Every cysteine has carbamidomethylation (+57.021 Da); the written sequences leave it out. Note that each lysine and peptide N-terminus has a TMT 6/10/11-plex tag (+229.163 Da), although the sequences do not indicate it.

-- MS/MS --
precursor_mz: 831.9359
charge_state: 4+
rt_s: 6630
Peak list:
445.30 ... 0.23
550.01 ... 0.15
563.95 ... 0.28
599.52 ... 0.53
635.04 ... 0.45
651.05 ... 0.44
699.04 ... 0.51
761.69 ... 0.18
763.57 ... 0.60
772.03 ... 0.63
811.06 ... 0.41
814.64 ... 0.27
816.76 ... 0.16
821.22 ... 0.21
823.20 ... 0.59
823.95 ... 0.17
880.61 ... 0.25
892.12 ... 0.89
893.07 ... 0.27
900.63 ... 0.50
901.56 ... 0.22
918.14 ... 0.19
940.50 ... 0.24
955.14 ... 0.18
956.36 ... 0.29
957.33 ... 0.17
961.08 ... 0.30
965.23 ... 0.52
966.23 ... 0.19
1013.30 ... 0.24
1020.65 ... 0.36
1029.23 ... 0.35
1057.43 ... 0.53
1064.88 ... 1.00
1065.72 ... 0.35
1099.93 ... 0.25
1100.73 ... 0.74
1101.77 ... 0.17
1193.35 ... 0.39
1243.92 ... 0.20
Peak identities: 445.30 y4, 1100.73 y9, 651.05 y11^2+ +SL, 772.03 y13^2+ +LE, 900.63 y15^2+ +QE, 965.23 y16^2+ +E, 1029.23 y17^2+ +Q, 1064.88 y18^2+ +A, 1099.93 y19^2+ +A, 1193.35 y20^2+ +W, 1243.92 y21^2+ +T, 940.50 b6, 563.95 b7^2+ +W, 599.52 b8^2+ +A, 635.04 b9^2+ +A, 699.04 b10^2+ +Q, 763.57 b11^2+ +E, 892.12 b13^2+ +QE, 1013.30 b15^2+ +LE, 918.14 b21^3+, 961.08 b22^3+ +E, 1101.77 y9 isotope
Leading candidate: RPEQVTWAAQEQELESLREQLEGVNR (99%)
Modified residues: only the fixed ones
Chemical formula: C139[13C]4H231N42[15N]O48
Calculated monoisotopic mass: 3323.7061 Da
Mass error: +2.5 ppm
Organism: Homo sapiens
Neutral mass: 3323.714 Da
Order taken from the database: R1-V5, Q12-E13, L14-E15, S16-L17, R18-L21, G23-R26

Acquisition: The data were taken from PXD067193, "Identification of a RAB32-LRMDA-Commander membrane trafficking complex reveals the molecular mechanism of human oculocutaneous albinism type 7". The sample comes from Homo sapiens. Recorded for this sample: material: GFP-trap pulldown from cultured cells; treatment: GFP-trap pull-down; method: TMT 10plex, high-pH fractionated, SPS-MS3, Proteome Discoverer result file. The enzyme used for digestion was trypsin. These are CID spectra. Fragment tolerance: 0.5 m/z.